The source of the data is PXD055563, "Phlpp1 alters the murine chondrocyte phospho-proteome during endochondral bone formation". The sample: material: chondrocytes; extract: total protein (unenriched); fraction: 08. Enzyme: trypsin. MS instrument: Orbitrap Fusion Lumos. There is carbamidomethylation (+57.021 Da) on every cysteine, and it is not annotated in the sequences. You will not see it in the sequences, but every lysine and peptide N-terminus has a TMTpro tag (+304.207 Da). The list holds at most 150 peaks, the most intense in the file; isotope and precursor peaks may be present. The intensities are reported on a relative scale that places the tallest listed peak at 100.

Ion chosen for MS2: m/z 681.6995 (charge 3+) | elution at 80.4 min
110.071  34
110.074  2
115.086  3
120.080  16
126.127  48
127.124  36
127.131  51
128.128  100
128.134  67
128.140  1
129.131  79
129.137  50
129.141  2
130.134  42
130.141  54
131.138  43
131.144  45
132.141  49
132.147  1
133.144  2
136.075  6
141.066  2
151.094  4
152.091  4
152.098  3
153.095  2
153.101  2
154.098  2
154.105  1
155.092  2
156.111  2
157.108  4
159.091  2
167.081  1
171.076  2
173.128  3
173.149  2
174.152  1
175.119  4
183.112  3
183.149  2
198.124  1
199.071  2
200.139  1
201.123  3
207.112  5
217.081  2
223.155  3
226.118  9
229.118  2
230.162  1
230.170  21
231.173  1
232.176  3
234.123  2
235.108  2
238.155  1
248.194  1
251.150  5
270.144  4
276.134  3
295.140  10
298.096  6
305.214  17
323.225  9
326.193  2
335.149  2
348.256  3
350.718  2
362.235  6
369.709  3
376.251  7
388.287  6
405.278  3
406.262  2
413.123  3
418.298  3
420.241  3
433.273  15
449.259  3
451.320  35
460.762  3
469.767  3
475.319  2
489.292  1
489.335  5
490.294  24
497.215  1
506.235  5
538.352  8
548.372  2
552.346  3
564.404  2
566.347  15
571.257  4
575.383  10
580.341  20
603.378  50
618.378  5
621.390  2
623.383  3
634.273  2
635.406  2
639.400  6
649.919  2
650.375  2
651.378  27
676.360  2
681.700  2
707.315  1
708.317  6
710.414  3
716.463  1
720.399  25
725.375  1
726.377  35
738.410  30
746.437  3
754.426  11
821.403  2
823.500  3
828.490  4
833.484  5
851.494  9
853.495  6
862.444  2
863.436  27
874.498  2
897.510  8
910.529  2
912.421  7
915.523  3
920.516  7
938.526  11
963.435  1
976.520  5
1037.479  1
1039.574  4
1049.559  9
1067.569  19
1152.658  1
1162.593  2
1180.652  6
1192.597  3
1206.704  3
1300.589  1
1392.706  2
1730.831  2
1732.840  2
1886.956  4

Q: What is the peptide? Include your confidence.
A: GAFASLSELHCDK
Estimated probability: 99%

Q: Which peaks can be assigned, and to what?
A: 110.071 is imm. H, 120.080 is imm. F, 126.127 is tag reporter, 127.124 is tag reporter, 127.131 is tag reporter, 128.128 is tag reporter, 128.134 is tag reporter, 128.140 is tag reporter, 129.131 is tag reporter, 129.137 is tag reporter, 129.141 is tag reporter, 130.134 is tag reporter, 130.141 is tag reporter, 131.138 is tag reporter, 131.144 is tag reporter, 132.141 is tag reporter, 132.147 is tag reporter, 133.144 is tag reporter, 173.128 is int(SL-CO), 183.112 is int(SL-H2O), 199.071 is int(SE-H2O), 201.123 is int(SL), 217.081 is int(SE), 223.155 is int(LH-CO), 251.150 is int(LH), 298.096 is int(HC), 305.214 is intact tag, 362.235 is b(1), 405.278 is a(2), 413.123 is int(HCD), 433.273 is b(2), 451.320 is y(1), 552.346 is a(3), 566.347 is y(2), 580.341 is b(3), 623.383 is a(4), 651.378 is b(4), 681.700 is precursor^3, 710.414 is a(5), 720.399 is b(5)-H2O, 726.377 is y(3), 738.410 is b(5), 823.500 is a(6), 833.484 is b(6)-H2O, 851.494 is b(6), 863.436 is y(4), 910.529 is a(7), 920.516 is b(7)-H2O, 938.526 is b(7), 976.520 is y(5), 1039.574 is a(8), 1049.559 is b(8)-H2O, 1067.569 is b(8), 1152.658 is a(9), 1180.652 is b(9), 1192.597 is y(7), 1392.706 is y(9)

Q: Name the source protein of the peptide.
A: Hemoglobin fetal subunit beta (P02081, Bos taurus), residues 82 to 94; number of other genes with the same peptide: 1.

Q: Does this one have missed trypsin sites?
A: There are none.

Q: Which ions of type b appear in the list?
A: b1, b2, b3, b4, b5, b6, b7, b8 and b9.